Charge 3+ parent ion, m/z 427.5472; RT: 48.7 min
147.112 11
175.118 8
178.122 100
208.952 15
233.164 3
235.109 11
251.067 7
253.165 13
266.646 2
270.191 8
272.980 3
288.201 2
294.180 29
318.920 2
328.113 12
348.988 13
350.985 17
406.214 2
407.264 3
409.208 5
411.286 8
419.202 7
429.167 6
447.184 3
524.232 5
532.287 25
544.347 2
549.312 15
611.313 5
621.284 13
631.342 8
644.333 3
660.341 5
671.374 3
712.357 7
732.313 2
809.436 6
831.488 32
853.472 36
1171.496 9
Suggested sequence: LRFDQPDDFK (0.99)
Modifications: none
Elemental formula: C58H85N15O18
Calculated monoisotopic mass: 1279.6197 Da
Error: +0.1 ppm
Bonds covered: 7 of 9
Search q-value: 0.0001
Species: Homo sapiens
Measured neutral mass: 1279.620 Da
Peak assignments: y1 (147.112); y2 (294.180); y3 (409.208); y4 (524.232); y5 (621.284); b2 (270.191); b4 (532.287); b4++ (266.646); b5 (660.341); y6-NH3 (732.313); b2-NH3 (253.165); internal PDD (328.113); internal RFD (419.202)

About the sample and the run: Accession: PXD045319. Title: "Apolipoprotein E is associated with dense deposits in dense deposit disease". Biological source: Homo sapiens. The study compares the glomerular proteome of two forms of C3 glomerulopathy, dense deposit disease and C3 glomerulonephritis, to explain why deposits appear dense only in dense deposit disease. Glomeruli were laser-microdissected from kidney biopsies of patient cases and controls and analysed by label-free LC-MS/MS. Recorded for this sample: material: laser-microdissected glomeruli (FFPE kidney biopsy); clinical group: dense deposit disease. Protease used: trypsin.